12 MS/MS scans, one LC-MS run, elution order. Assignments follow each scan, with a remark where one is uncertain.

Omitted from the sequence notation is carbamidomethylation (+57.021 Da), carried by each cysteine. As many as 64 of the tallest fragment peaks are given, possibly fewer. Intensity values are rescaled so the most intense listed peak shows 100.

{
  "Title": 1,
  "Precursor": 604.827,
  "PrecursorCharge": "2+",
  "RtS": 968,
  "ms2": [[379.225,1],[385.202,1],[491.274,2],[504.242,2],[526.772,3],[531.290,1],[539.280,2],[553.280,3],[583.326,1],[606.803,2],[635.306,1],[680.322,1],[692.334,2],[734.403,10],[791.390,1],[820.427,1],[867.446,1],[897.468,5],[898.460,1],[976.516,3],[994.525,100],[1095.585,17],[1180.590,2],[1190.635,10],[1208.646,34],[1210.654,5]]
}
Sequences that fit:
#1 ITPYKDSSLGK | confident
Elemental formula: C54H89N13O18 | Matched intensity: 82%
Peak identities: 491.274 y_5; 504.242 internal PYKD; 539.280 y_10-18(2+); 734.403 y_7; 897.468 y_8; 976.516 y_9-18; 994.525 y_9; 1095.585 y_10; 1208.646 precursor

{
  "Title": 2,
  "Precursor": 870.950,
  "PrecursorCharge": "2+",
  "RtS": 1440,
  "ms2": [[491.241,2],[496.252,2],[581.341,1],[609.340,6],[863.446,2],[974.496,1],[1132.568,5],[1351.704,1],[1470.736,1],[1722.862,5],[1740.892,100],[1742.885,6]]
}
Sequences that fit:
#1 GLTSHISAGVNNVTNEK | fairly confident
Elemental formula: C72H121N23O27 | Matched intensity: 88%
Peak identities: 496.252 b_5; 581.341 a_6; 609.340 b_6; 974.496 y_9; 1132.568 y_11; 1351.704 b_14; 1740.892 precursor

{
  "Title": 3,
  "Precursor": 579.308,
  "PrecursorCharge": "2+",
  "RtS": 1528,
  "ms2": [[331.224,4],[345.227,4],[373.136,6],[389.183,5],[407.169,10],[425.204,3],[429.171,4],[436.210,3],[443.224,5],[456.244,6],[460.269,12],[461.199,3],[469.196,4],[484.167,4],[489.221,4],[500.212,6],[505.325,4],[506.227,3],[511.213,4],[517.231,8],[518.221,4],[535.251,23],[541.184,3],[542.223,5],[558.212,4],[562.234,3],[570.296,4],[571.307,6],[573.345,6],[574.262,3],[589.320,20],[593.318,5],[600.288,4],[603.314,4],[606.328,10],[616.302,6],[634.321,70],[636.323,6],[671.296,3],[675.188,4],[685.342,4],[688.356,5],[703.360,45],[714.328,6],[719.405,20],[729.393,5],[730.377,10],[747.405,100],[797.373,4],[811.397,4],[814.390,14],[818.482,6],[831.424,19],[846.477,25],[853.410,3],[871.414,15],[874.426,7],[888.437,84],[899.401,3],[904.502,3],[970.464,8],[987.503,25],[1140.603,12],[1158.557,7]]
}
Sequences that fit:
#1 NELVEAVEVR | tentative
Peak identities: 456.244 b_4; 570.296 precursor-18(2+); 573.345 y_5; 685.342 y_6-17
Likely interfering peptide: KYNEVLVGQNEELAK (3+), giving 535.251 b_4; 589.320 y_5; 634.321 b_5; 703.360 y_6; 747.405 b_6; 831.424 y_7; 846.477 b_7; 888.437 y_8

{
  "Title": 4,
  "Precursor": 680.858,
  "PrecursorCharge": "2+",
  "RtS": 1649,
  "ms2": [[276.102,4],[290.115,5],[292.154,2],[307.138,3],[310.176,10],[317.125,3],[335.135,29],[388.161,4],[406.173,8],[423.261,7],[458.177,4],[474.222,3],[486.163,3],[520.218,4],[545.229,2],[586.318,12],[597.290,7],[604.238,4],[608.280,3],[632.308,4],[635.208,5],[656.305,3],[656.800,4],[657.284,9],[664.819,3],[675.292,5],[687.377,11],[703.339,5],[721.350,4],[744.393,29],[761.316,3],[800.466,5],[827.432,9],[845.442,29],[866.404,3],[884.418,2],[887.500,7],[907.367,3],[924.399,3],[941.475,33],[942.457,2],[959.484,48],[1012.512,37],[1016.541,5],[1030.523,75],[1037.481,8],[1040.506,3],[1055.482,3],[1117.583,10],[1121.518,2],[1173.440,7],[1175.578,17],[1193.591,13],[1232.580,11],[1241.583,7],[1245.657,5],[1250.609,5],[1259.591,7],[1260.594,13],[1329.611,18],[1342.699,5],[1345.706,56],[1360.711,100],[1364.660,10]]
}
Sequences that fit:
#1 DKTESLGNDLIR | fairly confident
Elemental formula: C56H97N17O22 | Matched intensity: 18%
Peak identities: 474.222 b_4; 687.377 y_6; 800.466 y_7; 887.500 y_8; 1016.541 y_9; 1117.583 y_10; 1360.711 precursor

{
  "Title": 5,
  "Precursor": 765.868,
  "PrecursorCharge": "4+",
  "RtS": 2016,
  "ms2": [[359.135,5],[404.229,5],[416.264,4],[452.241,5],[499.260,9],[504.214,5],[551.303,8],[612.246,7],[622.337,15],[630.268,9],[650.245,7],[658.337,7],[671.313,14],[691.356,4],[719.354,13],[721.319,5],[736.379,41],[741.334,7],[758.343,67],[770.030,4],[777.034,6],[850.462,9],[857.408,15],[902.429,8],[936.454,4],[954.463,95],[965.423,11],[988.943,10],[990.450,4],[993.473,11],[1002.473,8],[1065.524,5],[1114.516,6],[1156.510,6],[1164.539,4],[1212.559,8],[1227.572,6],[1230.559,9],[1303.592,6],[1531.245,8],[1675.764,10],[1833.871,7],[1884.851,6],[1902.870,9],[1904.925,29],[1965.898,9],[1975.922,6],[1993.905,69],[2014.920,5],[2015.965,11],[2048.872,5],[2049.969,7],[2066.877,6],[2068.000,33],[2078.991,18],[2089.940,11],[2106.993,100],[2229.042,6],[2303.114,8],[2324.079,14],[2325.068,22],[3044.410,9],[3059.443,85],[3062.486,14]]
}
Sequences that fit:
#1 KGAFFANPCYTQIHPTCIPVSGDHQSK | confident
Elemental formula: C135H202N38O40S2 | Matched intensity: 67%
Peak identities: 404.229 b_4; 499.260 y_4; 551.303 b_5; 622.337 b_6; 671.313 y_6; 719.354 b_7-17; 736.379 b_7; 741.334 b_13-17(2+); 758.343 y_7; 857.408 y_8; 902.429 y_16(2+); 936.454 y_9-18; 954.463 y_9; 988.943 b_17-17(2+); 993.473 b_9; 1114.516 y_19(2+); 1156.510 b_10; 1227.572 y_11; 1833.871 b_16; 1904.925 y_17; 1965.898 a_17; 1975.922 b_17-18; 1993.905 b_17; 2049.969 y_18-18; 2068.000 y_18; 2078.991 a_18; 2089.940 b_18-17; 2106.993 b_18; 2303.114 b_20; 2325.068 y_20

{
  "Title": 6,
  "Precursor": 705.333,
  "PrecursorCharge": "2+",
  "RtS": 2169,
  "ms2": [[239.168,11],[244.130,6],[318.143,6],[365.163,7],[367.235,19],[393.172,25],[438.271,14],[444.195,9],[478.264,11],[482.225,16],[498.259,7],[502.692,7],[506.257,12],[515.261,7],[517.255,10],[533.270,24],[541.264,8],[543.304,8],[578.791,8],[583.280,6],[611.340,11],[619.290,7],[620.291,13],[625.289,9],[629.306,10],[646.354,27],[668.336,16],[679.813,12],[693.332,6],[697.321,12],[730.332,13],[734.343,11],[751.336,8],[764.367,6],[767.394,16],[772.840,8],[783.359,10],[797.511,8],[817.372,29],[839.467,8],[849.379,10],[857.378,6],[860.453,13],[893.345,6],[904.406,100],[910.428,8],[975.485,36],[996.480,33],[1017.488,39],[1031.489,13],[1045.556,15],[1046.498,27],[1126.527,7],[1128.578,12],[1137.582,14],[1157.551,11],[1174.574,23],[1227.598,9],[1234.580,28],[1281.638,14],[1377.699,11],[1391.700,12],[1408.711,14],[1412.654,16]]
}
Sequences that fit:
#1 TGSFISSTFYGDK | fairly confident
Elemental formula: C64H92N14O22 | Matched intensity: 29%
Peak identities: 244.130 y_2-18; 393.172 b_4; 444.195 y_8-17(2+); 478.264 a_5; 482.225 y_4; 506.257 b_5; 730.332 y_6; 817.372 y_7; 904.406 y_8; 910.428 b_9-18; 1017.488 y_9

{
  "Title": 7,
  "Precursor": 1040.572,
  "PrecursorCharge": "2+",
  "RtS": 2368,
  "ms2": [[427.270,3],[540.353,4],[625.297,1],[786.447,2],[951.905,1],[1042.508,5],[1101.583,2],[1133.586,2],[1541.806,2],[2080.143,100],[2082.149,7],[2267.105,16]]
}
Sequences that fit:
#1 LANKLPNIDTDVPSNLSIR | tentative
Peak identities: 427.270 b_4; 540.353 b_5; 786.447 y_7; 1101.583 y_10; 2080.143 precursor

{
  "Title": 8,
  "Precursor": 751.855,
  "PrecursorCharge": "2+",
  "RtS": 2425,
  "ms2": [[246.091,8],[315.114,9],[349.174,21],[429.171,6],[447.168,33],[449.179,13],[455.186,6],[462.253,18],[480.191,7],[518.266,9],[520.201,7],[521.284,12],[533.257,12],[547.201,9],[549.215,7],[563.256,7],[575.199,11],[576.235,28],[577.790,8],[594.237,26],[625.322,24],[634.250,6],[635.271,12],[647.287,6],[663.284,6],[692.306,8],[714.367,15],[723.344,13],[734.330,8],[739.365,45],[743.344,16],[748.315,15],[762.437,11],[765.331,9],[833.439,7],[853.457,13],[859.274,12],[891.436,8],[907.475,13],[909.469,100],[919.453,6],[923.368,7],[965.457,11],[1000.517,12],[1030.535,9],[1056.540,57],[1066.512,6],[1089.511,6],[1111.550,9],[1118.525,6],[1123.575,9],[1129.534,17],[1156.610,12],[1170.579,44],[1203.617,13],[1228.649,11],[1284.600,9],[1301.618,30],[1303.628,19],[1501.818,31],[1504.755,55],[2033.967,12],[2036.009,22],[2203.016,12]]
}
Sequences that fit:
#1 NSMNFGINYLDSK | confident
Elemental formula: C65H99N17O22S | Matched intensity: 43%
Peak identities: 246.091 internal MN; 315.114 b_3-18; 349.174 y_3; 447.168 b_4; 462.253 y_4; 480.191 internal SMNF; 594.237 b_5; 625.322 y_5; 739.365 y_6; 743.344 precursor-17(2+); 909.469 y_8; 1056.540 y_9; 1170.579 y_10; 1284.600 y_11-17; 1301.618 y_11

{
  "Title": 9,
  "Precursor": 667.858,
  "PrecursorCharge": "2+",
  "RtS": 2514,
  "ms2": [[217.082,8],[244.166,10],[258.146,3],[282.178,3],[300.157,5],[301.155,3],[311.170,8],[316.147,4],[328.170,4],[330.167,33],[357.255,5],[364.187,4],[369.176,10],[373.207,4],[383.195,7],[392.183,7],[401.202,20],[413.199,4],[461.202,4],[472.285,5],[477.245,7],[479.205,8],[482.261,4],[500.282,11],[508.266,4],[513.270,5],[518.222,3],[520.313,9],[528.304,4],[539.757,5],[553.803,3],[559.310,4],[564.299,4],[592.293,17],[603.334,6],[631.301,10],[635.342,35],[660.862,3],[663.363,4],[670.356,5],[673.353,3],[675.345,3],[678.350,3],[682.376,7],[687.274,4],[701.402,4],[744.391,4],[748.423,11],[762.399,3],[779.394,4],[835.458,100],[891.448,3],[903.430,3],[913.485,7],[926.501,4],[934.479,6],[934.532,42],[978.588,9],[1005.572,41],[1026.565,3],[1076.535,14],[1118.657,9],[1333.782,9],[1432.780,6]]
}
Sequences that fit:
#1 TDLAVSIDYIPK | fairly confident
Elemental formula: C61H99N13O20 | Matched intensity: 59%
Peak identities: 217.082 b_2; 244.166 y_2; 258.146 internal AVS; 300.157 internal DLA; 330.167 b_3; 357.255 y_3; 373.207 a_4; 383.195 b_4-18; 392.183 internal IDY; 401.202 b_4; 482.261 b_5-18; 520.313 y_4; 635.342 y_5; 682.376 b_7-18; 748.423 y_6; 835.458 y_7; 934.532 y_8; 1005.572 y_9; 1118.657 y_10

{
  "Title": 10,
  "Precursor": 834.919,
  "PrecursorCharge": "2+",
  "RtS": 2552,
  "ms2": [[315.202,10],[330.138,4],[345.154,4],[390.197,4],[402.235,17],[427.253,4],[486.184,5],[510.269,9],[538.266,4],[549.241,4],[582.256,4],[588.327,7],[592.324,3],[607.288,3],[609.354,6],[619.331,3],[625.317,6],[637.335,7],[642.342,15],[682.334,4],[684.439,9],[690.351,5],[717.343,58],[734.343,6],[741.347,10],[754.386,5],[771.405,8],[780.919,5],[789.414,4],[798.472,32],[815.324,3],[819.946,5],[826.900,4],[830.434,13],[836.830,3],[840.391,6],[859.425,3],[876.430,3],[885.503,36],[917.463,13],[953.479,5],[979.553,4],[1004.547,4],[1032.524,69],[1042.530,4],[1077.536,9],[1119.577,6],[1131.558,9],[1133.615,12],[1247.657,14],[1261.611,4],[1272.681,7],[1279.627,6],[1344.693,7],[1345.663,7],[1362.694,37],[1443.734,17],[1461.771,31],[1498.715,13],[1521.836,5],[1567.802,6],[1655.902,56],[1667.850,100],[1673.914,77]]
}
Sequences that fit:
#1 GLYGFVDSLPTENEK | fairly confident
Elemental formula: C75H113N17O26 | Matched intensity: 17%
Peak identities: 390.197 y_3; 538.266 b_5; 619.331 b_6-18; 637.335 b_6; 717.343 y_6; 734.343 b_7-18; 741.347 y_13-17(2+); 830.434 y_7; 917.463 y_8; 1131.558 y_10; 1261.611 b_12-18; 1279.627 b_12; 1498.715 y_13

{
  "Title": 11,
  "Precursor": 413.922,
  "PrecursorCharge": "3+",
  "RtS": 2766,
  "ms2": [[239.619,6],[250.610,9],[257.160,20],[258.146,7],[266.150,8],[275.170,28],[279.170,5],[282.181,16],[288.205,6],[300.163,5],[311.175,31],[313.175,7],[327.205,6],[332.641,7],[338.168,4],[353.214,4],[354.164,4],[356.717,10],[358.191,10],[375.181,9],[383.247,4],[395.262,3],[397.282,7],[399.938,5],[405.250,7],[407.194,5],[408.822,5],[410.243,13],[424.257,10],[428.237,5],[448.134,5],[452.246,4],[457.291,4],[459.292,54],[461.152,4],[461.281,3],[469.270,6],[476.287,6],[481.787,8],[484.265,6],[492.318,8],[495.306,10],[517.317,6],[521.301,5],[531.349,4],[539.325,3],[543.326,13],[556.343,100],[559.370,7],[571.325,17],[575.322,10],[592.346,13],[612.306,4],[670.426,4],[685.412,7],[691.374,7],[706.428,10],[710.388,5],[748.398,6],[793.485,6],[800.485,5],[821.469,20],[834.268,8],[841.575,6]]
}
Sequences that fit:
#1 IFPVNLPALQK | fairly confident
Elemental formula: C60H98N14O14 | Matched intensity: 48%
Peak identities: 257.160 y_2-18; 258.146 y_2-17; 275.170 y_2; 282.181 internal LPA; 327.205 y_9(3+); 395.262 internal LPAL; 410.243 internal PALQ; 424.257 internal PVNL; 459.292 y_4; 481.787 y_9-17(2+); 539.325 y_5-17; 543.326 a_5; 556.343 y_5; 571.325 b_5; 592.346 internal PVNLPA

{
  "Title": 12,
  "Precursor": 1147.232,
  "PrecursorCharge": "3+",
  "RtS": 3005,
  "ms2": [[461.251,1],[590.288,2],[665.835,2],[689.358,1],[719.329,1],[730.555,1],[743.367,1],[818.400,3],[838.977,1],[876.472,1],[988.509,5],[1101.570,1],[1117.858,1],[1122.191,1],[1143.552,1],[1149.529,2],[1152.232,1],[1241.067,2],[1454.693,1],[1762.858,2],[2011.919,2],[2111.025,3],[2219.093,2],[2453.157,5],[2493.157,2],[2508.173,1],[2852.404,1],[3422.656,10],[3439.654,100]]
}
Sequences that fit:
#1 NVAFTDILSDGSSENKFADVNNIGLEVETNAR | fairly confident
Elemental formula: C146H231N41O55 | Matched intensity: 75%
Peak identities: 461.251 y_4; 590.288 y_5; 689.358 y_6; 743.367 b_7-18; 818.400 y_7; 988.509 y_9; 1101.570 y_10; 2011.919 b_19; 2111.025 b_20; 3439.654 precursor

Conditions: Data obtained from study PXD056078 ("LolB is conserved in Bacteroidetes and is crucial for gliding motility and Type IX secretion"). Organism: Flavobacterium johnsoniae. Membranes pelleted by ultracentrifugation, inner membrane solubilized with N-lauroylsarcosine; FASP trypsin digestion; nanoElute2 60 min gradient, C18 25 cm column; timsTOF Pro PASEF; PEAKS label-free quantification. Proteins were digested with trypsin. Which instrument? timsTOF Pro.